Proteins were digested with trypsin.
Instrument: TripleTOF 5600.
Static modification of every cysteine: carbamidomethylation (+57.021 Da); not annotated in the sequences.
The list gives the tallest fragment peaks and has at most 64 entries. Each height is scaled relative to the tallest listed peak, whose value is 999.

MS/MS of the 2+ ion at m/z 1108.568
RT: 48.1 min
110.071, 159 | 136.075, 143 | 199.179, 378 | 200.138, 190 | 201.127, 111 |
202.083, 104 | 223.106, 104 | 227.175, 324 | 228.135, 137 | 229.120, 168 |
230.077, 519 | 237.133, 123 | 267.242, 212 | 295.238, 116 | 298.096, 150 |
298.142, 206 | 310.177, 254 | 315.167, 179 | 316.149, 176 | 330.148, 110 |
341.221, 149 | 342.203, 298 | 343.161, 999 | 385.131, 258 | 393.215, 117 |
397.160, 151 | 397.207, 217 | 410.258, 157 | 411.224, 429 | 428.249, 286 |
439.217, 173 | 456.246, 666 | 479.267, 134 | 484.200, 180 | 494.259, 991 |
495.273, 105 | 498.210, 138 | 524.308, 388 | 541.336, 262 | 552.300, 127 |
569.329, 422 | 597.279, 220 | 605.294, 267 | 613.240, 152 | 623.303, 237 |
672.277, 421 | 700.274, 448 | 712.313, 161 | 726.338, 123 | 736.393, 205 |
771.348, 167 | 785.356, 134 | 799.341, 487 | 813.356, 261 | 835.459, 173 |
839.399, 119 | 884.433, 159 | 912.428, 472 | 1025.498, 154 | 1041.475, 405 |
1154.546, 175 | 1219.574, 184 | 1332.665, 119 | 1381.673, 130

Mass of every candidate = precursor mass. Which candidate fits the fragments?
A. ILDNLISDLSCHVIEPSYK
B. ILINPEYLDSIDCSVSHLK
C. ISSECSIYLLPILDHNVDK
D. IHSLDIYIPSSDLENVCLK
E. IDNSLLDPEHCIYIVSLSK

Candidate A, ILDNLISDLSCHVIEPSYK. Series b and y, matched ions: 13 for A, 1 for B, 1 for C, 0 for D and 2 for E.

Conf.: high
Peak assignments: 110.071 Imm-H | 136.075 Imm-Y | 199.179 a2 | 227.175 b2 | 298.142 internal ISD-18 | 310.177 y2 | 316.149 internal ISD | 341.221 internal NLI | 342.203 b3 | 343.161 internal LDN | 385.131 internal SCH | 397.207 y3 | 428.249 a4 | 439.217 b4-17 | 456.246 b4 | 484.200 internal SCHV | 494.259 y4 | 498.210 internal LSCH | 541.336 a5 | 552.300 b5-17 | 569.329 b5 | 605.294 y5-18 | 623.303 y5 | 736.393 y6 | 835.459 y7 | 1219.574 y10 | 1332.665 y11 | 1381.673 b12